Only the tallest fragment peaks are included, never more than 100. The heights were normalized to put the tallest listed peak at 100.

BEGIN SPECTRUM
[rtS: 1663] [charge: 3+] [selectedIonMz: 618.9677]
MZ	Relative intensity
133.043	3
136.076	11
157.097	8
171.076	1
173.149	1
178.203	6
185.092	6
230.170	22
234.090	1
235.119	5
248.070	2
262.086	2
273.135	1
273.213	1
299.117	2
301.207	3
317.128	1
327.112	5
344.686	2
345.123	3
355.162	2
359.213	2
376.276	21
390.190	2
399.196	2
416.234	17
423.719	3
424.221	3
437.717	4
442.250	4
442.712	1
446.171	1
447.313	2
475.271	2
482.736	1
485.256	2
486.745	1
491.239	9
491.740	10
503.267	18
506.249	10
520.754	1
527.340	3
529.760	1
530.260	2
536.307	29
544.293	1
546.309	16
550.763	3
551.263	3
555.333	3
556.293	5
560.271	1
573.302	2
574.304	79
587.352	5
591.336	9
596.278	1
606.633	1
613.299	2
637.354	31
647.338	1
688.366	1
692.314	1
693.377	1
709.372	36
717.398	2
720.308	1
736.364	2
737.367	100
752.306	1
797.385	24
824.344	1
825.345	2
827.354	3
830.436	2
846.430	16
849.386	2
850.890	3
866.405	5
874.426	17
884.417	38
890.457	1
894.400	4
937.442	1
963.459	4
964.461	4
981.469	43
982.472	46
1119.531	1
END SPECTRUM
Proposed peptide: [TMT6plex]-ADSAYHPSC[Carbamidomethyl]TC[Carbamidomethyl]K[TMT6plex]
Assignment confidence: 0.99
Mods: a TMT 6/10/11-plex tag on the N-terminus, carbamidomethylation on C9, carbamidomethylation on C11 and a TMT 6/10/11-plex tag on K12 | Calculated mass: 1853.8806 Da | Precursor error: +0.4 ppm | Bonds covered: 11 of 11 | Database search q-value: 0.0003 | Residues whose order the peaks leave open: none
Peak identities:
- 737.367: b5
- 574.304: b4
- 982.472: y6 isotope
- 981.469: y6
- 884.417: y5
- 709.372: a5
- 637.354: y3
- 536.307: y2
- 797.385: y4
- 230.170: tag ion
- 376.276: y1
- 503.267: b3
- 416.234: b2
- 874.426: b6
- 546.309: a4
- 846.430: a6
- 136.076: Y immonium
- 491.740: y6^2+ isotope
- 491.239: y6^2+
- 157.097: PS-28 internal
- 185.092: PS internal
- 866.405: y5-18
- 327.112: PSC[Carbamidomethyl]-18 internal
- 235.119: HP internal
- 556.293: b4-18
- 437.717: b6^2+
- 964.461: y6-18 isotope
- 963.459: y6-18
- 551.263: y7-18^2+ isotope
- 301.207: b1
- 133.043: C(cam) immonium
- 550.763: y7-18^2+
- 345.123: PSC[Carbamidomethyl] internal
- 475.271: a3
- 399.196: y4^2+
- 262.086: C[Carbamidomethyl]T internal
- 248.070: SC[Carbamidomethyl] internal
- 390.190: y4-18^2+
- 485.256: b3-18
- 446.171: PSC[Carbamidomethyl]T internal
- 273.213: a1
- 529.760: b8^2+
- 520.754: b8-18^2+
- 234.090: C[Carbamidomethyl]T-28 internal
- 442.712: y5^2+

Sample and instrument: Derived from Mus musculus. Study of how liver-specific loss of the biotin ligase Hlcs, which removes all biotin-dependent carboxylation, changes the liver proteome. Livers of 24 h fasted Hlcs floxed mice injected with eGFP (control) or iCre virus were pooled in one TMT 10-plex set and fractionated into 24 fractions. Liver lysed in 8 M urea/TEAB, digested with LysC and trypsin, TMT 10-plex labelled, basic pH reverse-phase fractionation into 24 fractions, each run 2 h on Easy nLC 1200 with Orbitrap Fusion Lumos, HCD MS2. The sample: run type: fraction series; material: liver; genotype: Hlcs floxed; time: 24 h fasted; tmt mix: eGFP-injected control and iCre-injected Hlcs liver knockout; fraction: 15. Proteins were cut into peptides with trypsin. Fragmentation: HCD; instrument: Orbitrap Fusion Lumos.